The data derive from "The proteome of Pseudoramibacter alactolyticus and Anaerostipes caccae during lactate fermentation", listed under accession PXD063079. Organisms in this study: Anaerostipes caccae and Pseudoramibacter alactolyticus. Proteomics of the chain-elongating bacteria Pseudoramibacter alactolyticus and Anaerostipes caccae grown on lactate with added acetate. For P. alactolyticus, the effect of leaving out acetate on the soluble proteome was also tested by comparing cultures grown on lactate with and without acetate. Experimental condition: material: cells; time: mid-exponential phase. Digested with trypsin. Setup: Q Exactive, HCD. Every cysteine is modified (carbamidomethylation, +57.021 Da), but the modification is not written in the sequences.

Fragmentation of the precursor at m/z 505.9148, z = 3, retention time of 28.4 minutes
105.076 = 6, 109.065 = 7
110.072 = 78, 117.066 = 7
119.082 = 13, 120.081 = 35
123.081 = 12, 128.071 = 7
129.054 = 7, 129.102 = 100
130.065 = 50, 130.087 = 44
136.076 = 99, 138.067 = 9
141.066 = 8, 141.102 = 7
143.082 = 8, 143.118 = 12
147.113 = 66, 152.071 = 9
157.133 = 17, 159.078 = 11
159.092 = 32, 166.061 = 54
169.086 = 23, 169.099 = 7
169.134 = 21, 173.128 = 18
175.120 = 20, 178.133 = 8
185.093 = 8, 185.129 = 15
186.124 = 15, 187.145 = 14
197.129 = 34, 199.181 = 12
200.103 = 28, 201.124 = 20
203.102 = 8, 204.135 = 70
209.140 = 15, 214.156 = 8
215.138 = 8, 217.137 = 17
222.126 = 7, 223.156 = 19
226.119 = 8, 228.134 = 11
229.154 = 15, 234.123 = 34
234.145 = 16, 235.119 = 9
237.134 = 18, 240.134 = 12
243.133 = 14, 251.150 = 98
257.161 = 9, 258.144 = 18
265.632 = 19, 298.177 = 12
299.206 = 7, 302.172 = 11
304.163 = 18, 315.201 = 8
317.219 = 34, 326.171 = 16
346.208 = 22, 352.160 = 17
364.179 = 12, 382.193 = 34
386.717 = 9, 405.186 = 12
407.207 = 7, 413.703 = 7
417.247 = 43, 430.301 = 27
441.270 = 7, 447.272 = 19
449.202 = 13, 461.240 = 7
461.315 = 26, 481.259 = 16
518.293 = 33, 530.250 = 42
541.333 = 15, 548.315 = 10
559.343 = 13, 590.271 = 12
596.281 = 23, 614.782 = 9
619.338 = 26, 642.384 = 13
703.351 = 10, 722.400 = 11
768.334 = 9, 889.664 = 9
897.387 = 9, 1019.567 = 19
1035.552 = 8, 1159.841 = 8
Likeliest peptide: MLHVDWDTTAAQK
ID confidence: 99%
Could also be: none
Formula: C66H102N18O21S | Calculated mass: 1514.7188 Da | Precursor mass error: +2.5 ppm | Share of listed intensity explained: 30% | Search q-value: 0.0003 | Source protein: Glutamine--fructose-6-phosphate aminotransferase [isomerizing] (glmS, B0MBM7) | Position in protein: 232-244 | Protein's organism: Anaerostipes caccae | Neutral mass: 1514.723 Da | Residues the ladder does not order: M1-H3, W6-D7, A11-Q12
Annotated peaks:
m/z 110.072: Imm-H
m/z 129.102: y1-H2O
m/z 130.087: y1-NH3
m/z 147.113: y1
m/z 159.092: Imm-W
m/z 217.137: a2
m/z 257.161: y2-H2O
m/z 258.144: y2-NH3
m/z 346.208: y3
m/z 352.160: internal-HVD
m/z 364.179: b3-H2O
m/z 382.193: b3
m/z 417.247: y4
m/z 449.202: b7²⁺
m/z 481.259: b4
m/z 518.293: y5
m/z 596.281: b5
m/z 619.338: y6
m/z 897.387: b7